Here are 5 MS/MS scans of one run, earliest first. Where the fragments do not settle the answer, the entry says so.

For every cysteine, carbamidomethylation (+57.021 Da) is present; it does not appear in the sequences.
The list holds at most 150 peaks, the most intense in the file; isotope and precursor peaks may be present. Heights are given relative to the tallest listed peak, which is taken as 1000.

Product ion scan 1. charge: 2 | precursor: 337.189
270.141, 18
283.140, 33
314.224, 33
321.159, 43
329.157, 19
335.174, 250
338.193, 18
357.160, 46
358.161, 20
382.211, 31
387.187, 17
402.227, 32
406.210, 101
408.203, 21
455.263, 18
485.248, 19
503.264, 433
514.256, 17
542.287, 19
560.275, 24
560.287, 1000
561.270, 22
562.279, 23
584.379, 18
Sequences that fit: {"IGPAMGK": 0.90}
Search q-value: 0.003; Observed mass: 672.363 Da; Residues the ladder does not order: M5-K7
Assigned peaks: [(335.174, "y3"), (406.210, "y4"), (503.264, "y5"), (560.287, "y6"), (357.160, "int(GPAM)"), (358.161, "int(GPAM) isotope")]

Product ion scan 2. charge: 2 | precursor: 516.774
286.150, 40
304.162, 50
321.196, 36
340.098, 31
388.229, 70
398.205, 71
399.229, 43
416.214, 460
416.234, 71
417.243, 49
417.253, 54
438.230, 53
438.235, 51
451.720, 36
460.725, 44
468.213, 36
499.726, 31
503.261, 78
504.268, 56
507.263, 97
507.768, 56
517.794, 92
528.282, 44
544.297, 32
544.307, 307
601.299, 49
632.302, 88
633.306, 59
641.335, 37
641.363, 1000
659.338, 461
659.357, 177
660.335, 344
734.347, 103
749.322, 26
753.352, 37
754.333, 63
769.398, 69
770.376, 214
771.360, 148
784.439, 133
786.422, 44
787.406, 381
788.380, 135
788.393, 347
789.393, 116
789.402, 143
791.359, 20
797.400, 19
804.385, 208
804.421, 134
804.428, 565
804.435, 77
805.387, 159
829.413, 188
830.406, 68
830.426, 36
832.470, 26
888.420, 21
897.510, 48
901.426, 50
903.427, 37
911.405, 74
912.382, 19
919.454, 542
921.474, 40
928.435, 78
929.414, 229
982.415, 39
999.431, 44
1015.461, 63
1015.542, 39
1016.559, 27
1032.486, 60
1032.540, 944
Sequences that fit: {"IDYPKPDGK": 0.95}
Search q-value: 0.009; Observed mass: 1031.533 Da; Residues the ladder does not order: P6-D7, G8-K9
Assigned peaks: [(416.214, "y4"), (544.307, "y5"), (641.363, "y6"), (804.428, "y7"), (919.454, "y8"), (829.413, "b7"), (398.205, "y4-H2O"), (786.422, "y7-H2O"), (787.406, "y7-NH3"), (451.720, "y8-NH3++"), (1032.540, "p"), (438.235, "int(PKPD)")]

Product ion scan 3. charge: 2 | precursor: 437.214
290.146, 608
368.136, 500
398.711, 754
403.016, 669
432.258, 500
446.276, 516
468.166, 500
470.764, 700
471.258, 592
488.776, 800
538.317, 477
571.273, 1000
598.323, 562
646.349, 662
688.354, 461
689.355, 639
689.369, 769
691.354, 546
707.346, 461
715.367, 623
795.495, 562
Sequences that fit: unknown
Observed mass: 872.413 Da

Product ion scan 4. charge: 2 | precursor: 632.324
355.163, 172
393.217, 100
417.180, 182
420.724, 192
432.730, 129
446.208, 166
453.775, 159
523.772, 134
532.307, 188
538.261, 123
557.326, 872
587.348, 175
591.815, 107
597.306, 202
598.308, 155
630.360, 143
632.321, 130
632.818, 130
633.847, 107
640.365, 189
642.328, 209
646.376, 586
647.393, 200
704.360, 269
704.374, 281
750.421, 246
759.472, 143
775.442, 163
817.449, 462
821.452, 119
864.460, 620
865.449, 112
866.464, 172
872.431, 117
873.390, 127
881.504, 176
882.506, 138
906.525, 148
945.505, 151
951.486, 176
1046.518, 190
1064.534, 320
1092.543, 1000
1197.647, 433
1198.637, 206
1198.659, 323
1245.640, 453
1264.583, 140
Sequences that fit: none found
Observed mass: 1262.633 Da

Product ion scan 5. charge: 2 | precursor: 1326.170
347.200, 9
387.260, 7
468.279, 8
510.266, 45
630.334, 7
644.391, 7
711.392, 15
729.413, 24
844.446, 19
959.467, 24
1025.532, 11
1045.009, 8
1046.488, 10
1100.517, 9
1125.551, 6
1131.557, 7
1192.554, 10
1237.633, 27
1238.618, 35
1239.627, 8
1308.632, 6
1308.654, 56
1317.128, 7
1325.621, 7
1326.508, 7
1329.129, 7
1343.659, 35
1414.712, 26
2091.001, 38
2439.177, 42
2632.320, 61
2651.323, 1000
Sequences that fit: unidentified
Observed mass: 2650.325 Da

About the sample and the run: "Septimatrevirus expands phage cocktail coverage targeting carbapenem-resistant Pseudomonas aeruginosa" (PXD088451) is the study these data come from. Proteins extracted in SDT buffer at 95°C, FASP digestion with trypsin, peptides extracted with formic acid/acetonitrile into PEG-preloaded vials; nanoLC (RSLC, 2-column, 108 min) DDA on timsTOF HT. The protease here was trypsin. Run on timsTOF HT.